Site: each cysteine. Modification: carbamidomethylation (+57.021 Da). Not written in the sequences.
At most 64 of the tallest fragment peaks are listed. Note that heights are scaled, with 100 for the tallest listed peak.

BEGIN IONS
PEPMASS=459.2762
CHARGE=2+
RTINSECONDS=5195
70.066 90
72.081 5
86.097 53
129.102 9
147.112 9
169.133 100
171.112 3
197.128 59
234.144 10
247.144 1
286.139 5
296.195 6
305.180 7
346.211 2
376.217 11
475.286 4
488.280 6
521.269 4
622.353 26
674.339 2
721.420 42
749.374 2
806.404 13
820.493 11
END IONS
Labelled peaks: y1 +K = 147.112 | y2 +S = 234.144 | y3 +A = 305.180 | y4 +A = 376.217 | y5 +V = 475.286 | y6 +F = 622.353 | y7 +V = 721.420 | y8 +V = 820.493 | b2 +PV = 197.128 | b3 +V = 296.195 | y1-H2O = 129.102 | a2 = 169.133 | internal-VA = 171.112 | internal-VF = 247.144 | internal-VVF = 346.211 | Imm-P = 70.066 | Imm-V = 72.081
Proposed sequence: PVVFVAASK
Reliability: 99%
Next best: -
Molecular formula: C44H72N10O11; Mass error: -0.4 ppm; Bond coverage: 8 of 8; Source protein: GTP cyclohydrolase-2 (ribA, Q88QH1); Residues: 2-10; Observed mass: 916.538 Da; Residues whose order the peaks leave open: none

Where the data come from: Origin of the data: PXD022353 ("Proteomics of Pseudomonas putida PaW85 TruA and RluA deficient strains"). Sample organism: Pseudomonas putida KT2440. The sample: strain: PaW85 (KT2440 isogenic); material: whole cells; genotype: rluA deletion; medium: M9 glucose + casamino acids; time: mid-log phase. Peptides were produced with trypsin as the protease. The experiment used LTQ Orbitrap XL as its mass spectrometer.